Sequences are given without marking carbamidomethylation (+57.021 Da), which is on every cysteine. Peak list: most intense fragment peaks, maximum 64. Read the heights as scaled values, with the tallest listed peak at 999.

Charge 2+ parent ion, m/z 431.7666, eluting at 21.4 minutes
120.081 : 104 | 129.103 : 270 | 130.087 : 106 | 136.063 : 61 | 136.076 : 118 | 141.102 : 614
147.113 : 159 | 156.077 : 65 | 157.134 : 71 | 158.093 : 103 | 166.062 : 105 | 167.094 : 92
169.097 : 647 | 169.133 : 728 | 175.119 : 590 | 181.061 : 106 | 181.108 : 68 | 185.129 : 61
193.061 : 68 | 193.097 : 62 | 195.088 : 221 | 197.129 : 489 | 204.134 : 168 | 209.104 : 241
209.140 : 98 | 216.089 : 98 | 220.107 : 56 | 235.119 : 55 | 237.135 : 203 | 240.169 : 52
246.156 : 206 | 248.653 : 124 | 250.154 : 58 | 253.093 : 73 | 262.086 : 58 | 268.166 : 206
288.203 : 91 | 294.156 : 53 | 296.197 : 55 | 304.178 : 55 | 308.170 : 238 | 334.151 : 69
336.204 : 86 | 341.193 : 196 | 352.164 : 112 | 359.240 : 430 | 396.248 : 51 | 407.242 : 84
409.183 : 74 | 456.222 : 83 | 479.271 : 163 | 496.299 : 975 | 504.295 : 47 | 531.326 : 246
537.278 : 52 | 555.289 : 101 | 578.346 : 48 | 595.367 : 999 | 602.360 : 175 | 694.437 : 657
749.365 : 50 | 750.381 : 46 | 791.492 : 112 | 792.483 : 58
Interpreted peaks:
175.12  y1 +R
288.20  y2 +L
359.24  y3 +A
496.30  y4 +H
248.65  y4++
595.37  y5 +V
694.44  y6 +V
791.49  y7 +P
396.25  y7++
169.10  b2 +AP
268.17  b3 +V
504.30  b5 +VH
158.09  y1-NH3
479.27  y4-NH3
578.35  y5-NH3
250.15  b3-H2O
141.10  a2
240.17  a3
157.13  internal AL-CO
169.13  internal PV-CO
181.11  internal HA-CO
185.13  internal AL
197.13  internal PV
209.10  internal HA
209.14  internal VH-CO
237.14  internal VH
296.20  internal PVV
308.17  internal VHA
336.20  internal VVH
407.24  internal VVHA
Rank 1: APVVHALR
Assignment confidence: confident
PTMs: none
Elemental formula: C39H67N13O9
Matched intensity: 70%
Bond coverage: 7 of 7
Protein: Pyruvate dehydrogenase [ubiquinone] (poxB, B4F191)
Order taken from the database: none

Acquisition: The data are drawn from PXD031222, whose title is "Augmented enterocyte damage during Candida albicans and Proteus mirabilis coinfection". Organisms in this study: Candida albicans and Proteus mirabilis HI4320. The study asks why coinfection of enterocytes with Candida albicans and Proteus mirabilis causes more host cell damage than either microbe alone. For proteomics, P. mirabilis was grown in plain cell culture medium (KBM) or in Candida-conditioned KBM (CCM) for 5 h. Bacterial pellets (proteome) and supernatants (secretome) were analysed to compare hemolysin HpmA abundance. The sample: strain: HI4320; medium: KBM cell culture medium; treatment: none (unconditioned medium); time: 5 h. The peptides come from proteins digested with trypsin. The instrument was Q Exactive HF.